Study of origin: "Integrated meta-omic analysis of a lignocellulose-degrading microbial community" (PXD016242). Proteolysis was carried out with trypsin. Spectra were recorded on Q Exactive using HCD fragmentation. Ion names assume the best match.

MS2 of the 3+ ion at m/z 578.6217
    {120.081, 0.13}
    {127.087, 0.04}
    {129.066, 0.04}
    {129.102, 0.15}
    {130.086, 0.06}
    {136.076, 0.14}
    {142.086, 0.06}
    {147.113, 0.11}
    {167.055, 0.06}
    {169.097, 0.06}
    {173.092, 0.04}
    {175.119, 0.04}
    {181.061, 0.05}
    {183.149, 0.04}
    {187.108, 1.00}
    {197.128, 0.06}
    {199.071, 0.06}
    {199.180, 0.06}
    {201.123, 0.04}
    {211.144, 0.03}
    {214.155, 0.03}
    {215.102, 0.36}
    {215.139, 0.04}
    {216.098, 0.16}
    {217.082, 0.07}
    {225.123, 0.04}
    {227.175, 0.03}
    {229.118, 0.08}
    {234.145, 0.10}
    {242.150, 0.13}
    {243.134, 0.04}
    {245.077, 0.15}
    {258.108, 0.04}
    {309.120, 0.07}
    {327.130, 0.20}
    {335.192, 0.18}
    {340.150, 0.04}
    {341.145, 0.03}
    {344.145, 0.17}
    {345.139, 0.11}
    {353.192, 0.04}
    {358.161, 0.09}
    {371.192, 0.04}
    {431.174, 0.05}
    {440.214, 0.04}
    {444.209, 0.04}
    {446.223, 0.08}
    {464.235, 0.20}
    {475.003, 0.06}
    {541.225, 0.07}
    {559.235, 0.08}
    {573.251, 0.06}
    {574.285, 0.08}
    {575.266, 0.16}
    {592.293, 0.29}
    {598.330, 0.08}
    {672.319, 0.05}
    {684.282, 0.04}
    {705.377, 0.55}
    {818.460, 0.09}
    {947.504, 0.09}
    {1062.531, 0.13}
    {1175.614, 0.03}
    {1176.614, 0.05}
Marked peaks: 187.11 [a(2)], 705.38 [y(6)], 215.10 [b(2)], 592.29 [y(5)], 464.24 [y(4)], 327.13 [internal ESQ-H2O], 335.19 [y(3)], 344.15 [b(3)], 575.27 [y(5)-NH3], 216.10 [internal SQ], 129.10 [y(1)-H2O], 245.08 [internal N(+0.98)Q(+0.98)], 1062.53 [y(9)], 242.15 [internal QI], 345.14 [internal ESQ], 147.11 [y(1)], 234.15 [y(2)], 947.50 [y(8)], 818.46 [y(7)], 358.16 [internal IN(+0.98)Q(+0.98)], 574.29 [y(5)-H2O], 446.22 [y(4)-H2O], 229.12 [internal VE], 559.24 [b(5)], 541.23 [b(5)-H2O], 217.08 [internal ES], 199.07 [internal ES-H2O], 199.18 [internal IL-CO], 130.09 [y(1)-NH3], 431.17 [b(4)], 672.32 [b(6)], 1176.61 [y(10) isotope], 444.21 [internal VESQ], 243.13 [internal Q(+0.98)I], 371.19 [internal LQE], 215.14 [internal Q(+0.98)I-CO], 258.11 [internal QE], 201.12 [internal VE-CO], 353.19 [y(6)^2+], 227.18 [internal IL], 1175.61 [y(10)], 214.16 [internal QI-CO]
Leading candidate: DVESQIN(+0.98)Q(+0.98)ILQETSK
Match probability: 0.99
Mods: deamidation on N7 and deamidation on Q8 | Chemical formula: C72H120N18O31 | Calculated monoisotopic mass: 1732.8367 Da | Matched intensity: 81% | Cleavages seen: 13 of 14 | Protein match: Extracellular solute-binding protein family 1 (Cthe_1020, A3DE73) | Position in protein: 445-459 | Residues whose order the peaks leave open: D1-V2